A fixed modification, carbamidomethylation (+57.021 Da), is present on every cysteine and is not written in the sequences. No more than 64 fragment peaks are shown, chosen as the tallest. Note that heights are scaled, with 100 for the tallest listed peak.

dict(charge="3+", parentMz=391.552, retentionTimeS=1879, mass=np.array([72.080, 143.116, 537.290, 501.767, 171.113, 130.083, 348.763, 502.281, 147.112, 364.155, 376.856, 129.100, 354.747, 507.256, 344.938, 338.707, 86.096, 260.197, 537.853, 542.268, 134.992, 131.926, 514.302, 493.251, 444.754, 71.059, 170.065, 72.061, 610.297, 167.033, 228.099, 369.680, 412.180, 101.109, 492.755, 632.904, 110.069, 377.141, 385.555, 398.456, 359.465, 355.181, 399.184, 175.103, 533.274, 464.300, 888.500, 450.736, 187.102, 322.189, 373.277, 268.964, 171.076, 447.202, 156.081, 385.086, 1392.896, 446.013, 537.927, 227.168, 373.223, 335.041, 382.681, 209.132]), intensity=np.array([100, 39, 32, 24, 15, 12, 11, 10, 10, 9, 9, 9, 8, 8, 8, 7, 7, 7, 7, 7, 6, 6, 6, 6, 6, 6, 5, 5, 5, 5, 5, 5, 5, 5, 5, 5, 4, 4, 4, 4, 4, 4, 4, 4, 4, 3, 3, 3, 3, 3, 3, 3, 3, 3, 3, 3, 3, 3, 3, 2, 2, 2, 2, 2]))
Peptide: VANSTHVGFIK
Confidence in the match: very high, 99%
Not ruled out: none in contention
Modified residues: none; Calculated monoisotopic mass: 1171.6350 Da; Order not shown by the fragments: S4-H6, G8-F9
Peak assignments: y1 = 147.11, y2 = 260.20, y8 = 888.50, y8^2 = 444.75, y9^2 = 501.77, y10^2 = 537.29, b2 = 171.11, b6 = 610.30, b7^2 = 355.18, y9-17^2 = 493.25, a2 = 143.12, precursor-18^3 = 385.56, immonium V = 72.08, immonium L/I = 86.10, immonium H = 110.07

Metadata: Sample species: Morus alba. Sample details: material: suspension culture cells; extract: total protein, phenol extraction, tryptic digest; time: 72 h. The protein sample was treated with trypsin for digestion. Which instrument and fragmentation? 6550 iFunnel Q-TOF LC/MS and CID.